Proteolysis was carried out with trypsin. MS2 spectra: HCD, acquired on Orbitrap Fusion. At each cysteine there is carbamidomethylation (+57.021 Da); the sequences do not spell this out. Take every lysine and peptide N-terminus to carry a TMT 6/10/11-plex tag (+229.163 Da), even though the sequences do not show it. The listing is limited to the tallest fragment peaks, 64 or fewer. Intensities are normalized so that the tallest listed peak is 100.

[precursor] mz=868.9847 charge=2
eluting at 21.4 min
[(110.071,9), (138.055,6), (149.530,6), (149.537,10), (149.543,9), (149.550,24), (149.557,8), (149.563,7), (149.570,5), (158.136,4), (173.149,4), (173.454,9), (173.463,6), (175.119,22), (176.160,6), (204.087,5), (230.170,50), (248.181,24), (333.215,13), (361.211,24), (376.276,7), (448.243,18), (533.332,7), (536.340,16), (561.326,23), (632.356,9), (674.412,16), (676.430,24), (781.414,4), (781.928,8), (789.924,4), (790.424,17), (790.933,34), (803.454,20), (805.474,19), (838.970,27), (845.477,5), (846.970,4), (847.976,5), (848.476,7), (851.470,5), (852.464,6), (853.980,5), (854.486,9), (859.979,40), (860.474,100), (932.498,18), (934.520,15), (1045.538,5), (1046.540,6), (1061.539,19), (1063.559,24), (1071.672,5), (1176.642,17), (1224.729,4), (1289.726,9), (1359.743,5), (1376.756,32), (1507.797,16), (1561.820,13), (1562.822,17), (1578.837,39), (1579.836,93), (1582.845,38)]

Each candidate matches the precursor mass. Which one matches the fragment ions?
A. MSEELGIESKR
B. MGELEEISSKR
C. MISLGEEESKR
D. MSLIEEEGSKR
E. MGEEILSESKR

Option D: MSLIEEEGSKR.

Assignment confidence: 99%
Peak annotations: 860.474 [precursor-17^2+] | 230.170 [cleaved tag] | 859.979 [precursor-18^2+] | 1376.756 [y10] | 676.430 [y4] | 1063.559 [y7] | 361.211 [b1] | 561.326 [b3] | 175.119 [y1] | 803.454 [b5] | 1061.539 [b7] | 805.474 [y5] | 932.498 [b6] | 448.243 [b2] | 1176.642 [y8] | 674.412 [b4] | 934.520 [y6] | 333.215 [a1] | 1289.726 [y9] | 781.928 [b10^2+] | 533.332 [a3] | 1046.540 [y7-17] | 1045.538 [y7-18] | 1359.743 [y10-17]